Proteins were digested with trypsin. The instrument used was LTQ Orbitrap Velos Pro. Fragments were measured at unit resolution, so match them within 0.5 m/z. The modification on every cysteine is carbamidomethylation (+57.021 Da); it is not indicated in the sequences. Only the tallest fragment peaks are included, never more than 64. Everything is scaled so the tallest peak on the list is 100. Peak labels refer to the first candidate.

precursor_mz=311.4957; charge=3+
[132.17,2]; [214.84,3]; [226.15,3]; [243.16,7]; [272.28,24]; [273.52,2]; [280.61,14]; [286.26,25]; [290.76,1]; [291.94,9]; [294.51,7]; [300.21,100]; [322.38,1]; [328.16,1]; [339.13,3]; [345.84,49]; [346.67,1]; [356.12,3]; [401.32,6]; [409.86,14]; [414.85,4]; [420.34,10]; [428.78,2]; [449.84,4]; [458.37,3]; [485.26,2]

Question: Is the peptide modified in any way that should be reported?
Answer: Negative.

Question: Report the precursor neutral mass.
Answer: Neutral mass: 931.465 Da; formula: (m/z − 1.00728) × 3.

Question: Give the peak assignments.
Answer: b2-NH3 226.15, b2 243.16, y2 or y4²⁺ 272.28, y5²⁺ 345.84, y6²⁺ 409.86

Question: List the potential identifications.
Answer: NQFDRPR
Probability: 98%
Alternative assignments: nothing close